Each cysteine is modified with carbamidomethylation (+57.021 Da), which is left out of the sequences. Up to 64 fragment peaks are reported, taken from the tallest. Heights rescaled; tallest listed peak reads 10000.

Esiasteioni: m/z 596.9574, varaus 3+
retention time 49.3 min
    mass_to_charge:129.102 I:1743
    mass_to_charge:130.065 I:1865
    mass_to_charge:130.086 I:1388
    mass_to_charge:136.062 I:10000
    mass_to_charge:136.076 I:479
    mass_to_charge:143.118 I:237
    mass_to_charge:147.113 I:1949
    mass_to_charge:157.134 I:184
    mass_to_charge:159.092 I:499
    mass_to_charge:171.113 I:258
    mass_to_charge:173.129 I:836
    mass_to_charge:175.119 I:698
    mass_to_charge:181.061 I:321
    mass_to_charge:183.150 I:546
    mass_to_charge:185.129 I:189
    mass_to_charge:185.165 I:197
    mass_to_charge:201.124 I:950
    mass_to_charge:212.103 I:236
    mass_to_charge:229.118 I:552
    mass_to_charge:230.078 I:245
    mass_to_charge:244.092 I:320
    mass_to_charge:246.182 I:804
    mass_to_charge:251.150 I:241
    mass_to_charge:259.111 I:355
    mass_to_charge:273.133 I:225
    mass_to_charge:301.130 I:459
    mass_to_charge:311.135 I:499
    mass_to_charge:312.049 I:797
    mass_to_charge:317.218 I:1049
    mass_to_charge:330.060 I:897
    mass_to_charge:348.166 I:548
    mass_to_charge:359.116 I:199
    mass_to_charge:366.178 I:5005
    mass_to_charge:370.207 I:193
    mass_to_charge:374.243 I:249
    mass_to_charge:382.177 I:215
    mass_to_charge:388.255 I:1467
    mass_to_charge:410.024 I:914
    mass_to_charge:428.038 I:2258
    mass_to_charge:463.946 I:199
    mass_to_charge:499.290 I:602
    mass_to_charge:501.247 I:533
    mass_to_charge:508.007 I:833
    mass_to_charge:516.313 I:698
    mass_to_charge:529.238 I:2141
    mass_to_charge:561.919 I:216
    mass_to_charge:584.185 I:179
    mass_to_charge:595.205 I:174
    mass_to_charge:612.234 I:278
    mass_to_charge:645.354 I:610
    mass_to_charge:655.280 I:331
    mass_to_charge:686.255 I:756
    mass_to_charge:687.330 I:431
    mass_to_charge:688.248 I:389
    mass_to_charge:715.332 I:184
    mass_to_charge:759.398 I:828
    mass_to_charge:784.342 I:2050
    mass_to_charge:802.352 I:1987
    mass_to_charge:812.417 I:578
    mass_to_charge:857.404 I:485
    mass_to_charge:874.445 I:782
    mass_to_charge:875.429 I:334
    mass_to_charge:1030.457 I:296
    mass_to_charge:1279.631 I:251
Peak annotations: 147.113 y1, 246.182 y2, 317.218 y3, 388.255 y4, 516.313 y5, 645.354 y6, 759.398 y7, 229.118 b2, 366.178 b3, 529.238 b4, 802.352 b6, 1030.457 b8, 129.102 y1-H2O, 130.086 y1-NH3, 499.290 y5-NH3, 857.404 y8-NH3, 348.166 b3-H2O, 784.342 b6-H2O, 201.124 a2, 501.247 a4, 143.118 AV-CO internal, 171.113 AV internal, 230.078 DN internal, 244.092 NE internal, 251.150 LH internal, 273.133 HY-CO internal, 301.130 HY internal, 370.207 QAAV internal, 136.076 immonium Y, 159.092 immonium W
Peptide candidates:
  DLHYWSLDNEQAAVK: high
Theoretical neutral mass: 1787.8479 Da
Mass error: +1.4 ppm
Bonds covered: 11 of 14
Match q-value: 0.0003
Observed mass: 1787.850 Da
Residues whose order the peaks leave open: D1-L2, W5-S6, L7-D8

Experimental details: Enzyme used for proteolysis: trypsin.